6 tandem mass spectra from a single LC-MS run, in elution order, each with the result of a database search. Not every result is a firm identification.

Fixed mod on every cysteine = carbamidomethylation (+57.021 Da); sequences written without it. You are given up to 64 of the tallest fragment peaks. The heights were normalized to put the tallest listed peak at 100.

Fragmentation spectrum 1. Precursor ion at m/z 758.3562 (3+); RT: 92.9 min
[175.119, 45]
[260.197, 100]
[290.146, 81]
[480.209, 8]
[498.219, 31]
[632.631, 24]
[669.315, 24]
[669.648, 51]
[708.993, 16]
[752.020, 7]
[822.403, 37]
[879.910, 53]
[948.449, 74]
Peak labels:
ion	m/z
y1	175.119
y2	290.146
y16+++	632.631
precursor-H2O+++	752.020
y14++	822.403
y15++	879.910
y16++	948.449
Peptide call: FTQHDEEVLEAQGQVRDDR at M+1 - 0.90
Molecular formula: C94H146N30O36
Monoisotopic mass: 2271.0516 Da
Protein's organism: Pseudomonas putida
Order not fixed by the main ion series: F1-Q3, E6-D17

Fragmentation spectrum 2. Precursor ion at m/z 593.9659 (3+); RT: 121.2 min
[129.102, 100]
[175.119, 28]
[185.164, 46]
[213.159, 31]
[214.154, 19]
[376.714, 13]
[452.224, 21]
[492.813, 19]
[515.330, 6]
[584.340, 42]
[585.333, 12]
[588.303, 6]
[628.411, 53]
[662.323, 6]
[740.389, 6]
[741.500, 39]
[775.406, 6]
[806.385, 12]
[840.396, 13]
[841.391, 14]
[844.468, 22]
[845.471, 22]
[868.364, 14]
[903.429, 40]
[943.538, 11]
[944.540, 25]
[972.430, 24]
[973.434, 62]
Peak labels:
ion	m/z
y1	175.119
y8++	452.224
y5	588.303
b5	662.323
b6	775.406
y7	806.385
y8	903.429
Peptide call: YRQDVLTPSMNELGR at M+1 - 0.90
Molecular formula: C75H123N23O25S
Monoisotopic mass: 1777.8781 Da
Protein's organism: Pseudomonas putida
Order not fixed by the main ion series: Y1-V5, S9-M10, N11-G14

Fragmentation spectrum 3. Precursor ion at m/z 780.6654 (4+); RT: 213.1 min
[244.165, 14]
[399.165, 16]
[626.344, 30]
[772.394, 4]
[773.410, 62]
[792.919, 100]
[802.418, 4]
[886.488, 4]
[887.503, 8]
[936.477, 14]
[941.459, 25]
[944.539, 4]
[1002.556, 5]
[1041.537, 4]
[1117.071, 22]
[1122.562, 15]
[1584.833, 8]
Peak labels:
ion	m/z
y2	244.165
b6	626.344
b7	773.410
b8	886.488
y17++	944.539
y9-NH3	1002.556
b19-H2O++	1041.537
y20++	1117.071
b21++	1122.562
Peptide call: AMRPVAFIDDDSDLANRVISGLQVYKPK at M+1 - 0.60

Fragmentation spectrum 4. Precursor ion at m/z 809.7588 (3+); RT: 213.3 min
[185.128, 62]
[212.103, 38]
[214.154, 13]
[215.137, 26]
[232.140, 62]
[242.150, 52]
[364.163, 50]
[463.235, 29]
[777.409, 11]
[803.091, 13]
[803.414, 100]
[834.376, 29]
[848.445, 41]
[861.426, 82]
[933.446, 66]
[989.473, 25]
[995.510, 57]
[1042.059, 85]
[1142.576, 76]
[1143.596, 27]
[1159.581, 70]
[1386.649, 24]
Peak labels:
ion	m/z
PN internal	212.103
LQ-CO internal	214.154
LQ internal	242.150
y3	364.163
y4	463.235
precursor-H2O+++	803.414
y8	861.426
y9	989.473
y20++	1042.059
y11-NH3	1142.576
y11	1159.581
Peptide call: VFPNVGMPNVLVGLQGNQVVGCK at M+1 - 0.75; or VFPNVGMPN(+0.98)VLVGLQGNQVVGCK - 0.10; or VFPN(+0.98)VGMPNVLVGLQGNQVVGCK - 0.05
Protein's organism: Pseudomonas putida

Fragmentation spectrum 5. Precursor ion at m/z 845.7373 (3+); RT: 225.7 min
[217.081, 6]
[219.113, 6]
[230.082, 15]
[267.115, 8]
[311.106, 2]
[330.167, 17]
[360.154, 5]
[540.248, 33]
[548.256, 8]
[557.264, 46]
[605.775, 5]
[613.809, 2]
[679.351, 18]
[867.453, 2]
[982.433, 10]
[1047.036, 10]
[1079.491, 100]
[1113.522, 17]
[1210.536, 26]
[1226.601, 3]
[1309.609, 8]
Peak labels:
ion	m/z
y10++	540.248
b10-H2O++	548.256
b10++	557.264
y11++	605.775
b11++	613.809
y6	679.351
b8	867.453
y9	982.433
y10	1079.491
b10	1113.522
y11	1210.536
b11	1226.601
y12	1309.609
Peptide call: QDKPDAVLMDIVMPGMN(+0.98)GFQATR - 0.85
Molecular formula: C108H175N29O35S3
Monoisotopic mass: 2534.1968 Da
Protein's organism: Pseudomonas putida
Order not fixed by the main ion series: Q1-L8, M9-D10, G15-N17, G18-R23

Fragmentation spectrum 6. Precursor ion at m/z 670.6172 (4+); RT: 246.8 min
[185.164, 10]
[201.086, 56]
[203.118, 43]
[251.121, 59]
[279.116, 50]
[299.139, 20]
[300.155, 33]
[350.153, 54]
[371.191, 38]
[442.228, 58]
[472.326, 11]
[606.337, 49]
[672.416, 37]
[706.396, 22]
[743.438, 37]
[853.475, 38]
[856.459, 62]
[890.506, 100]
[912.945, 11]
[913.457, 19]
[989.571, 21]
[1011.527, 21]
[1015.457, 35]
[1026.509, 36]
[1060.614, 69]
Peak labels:
ion	m/z
y12++	606.337
y14++	706.396
y17++	856.459
Peptide call: KLPNDVWLGGWSLGGMLASALAHKR at M+2 - 0.60

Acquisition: Sample: Pseudomonas putida KT2440. Experimental condition: strain: PaW85 (KT2440 isogenic); material: whole cells; genotype: wild type; medium: M9 glucose + casamino acids; time: mid-log phase. The sample was digested using trypsin. These spectra were measured on LTQ Orbitrap XL.